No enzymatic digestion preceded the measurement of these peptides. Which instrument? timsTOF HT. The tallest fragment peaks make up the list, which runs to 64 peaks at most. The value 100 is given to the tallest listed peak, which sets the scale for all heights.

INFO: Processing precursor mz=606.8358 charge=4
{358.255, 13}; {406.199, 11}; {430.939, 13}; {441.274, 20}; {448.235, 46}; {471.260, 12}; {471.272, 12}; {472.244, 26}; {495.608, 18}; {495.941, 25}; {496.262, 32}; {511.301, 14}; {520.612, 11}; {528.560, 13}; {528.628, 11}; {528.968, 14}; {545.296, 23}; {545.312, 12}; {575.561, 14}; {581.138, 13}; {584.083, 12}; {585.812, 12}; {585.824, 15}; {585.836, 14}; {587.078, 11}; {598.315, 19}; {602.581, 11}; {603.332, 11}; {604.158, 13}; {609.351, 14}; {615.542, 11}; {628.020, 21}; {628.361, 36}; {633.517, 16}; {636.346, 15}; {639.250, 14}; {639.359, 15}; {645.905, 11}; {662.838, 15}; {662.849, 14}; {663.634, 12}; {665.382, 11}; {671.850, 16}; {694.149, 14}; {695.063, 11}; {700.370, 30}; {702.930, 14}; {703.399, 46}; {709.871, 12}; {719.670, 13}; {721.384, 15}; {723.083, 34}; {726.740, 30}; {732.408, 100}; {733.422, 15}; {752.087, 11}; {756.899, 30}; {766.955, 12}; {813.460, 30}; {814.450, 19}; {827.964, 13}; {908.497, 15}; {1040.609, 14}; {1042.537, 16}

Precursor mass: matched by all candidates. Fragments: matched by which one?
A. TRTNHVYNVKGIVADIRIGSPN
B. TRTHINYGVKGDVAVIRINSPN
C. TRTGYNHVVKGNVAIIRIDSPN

B, i.e. TRTHINYGVKGDVAVIRINSPN. The counts of b and y ions that match are 2 for A, 15 for B and 3 for C.

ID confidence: 99%
Interpreted peaks: 732.408 = b20^3, 448.235 = b12^3, 703.399 = b19^3, 496.262 = b4, 813.460 = y7, 700.370 = y6, 756.899 = b14^2, 472.244 = b8^2, 671.850 = b12^2, 1042.537 = b9, 908.497 = y17^2, 721.384 = b13^2, 662.838 = b12-H2O^2, 585.824 = b10^2, 609.351 = b5, 471.272 = internal RINS, 602.581 = p-NH3^4, 665.382 = b18^3